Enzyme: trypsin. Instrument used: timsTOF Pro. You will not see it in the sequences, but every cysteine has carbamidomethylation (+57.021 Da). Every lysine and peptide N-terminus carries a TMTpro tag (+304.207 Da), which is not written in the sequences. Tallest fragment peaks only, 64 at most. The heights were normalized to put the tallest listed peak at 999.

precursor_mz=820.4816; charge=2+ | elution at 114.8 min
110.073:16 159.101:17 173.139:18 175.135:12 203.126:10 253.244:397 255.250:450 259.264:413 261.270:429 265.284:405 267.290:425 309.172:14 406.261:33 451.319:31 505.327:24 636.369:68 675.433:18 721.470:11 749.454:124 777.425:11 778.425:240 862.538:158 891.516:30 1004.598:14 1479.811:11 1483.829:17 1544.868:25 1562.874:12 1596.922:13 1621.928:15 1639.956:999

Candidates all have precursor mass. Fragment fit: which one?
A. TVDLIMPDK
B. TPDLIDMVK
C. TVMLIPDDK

TVMLIPDDK, labeled C.

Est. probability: 99%
Peak labels: 1639.956 [parent+]; 778.425 [y4+]; 862.538 [b5+]; 749.454 [b4+]; 636.369 [b3+]; 406.261 [b1+]; 451.319 [y1+]; 891.516 [y5+]; 505.327 [b2+]; 1004.598 [y6+]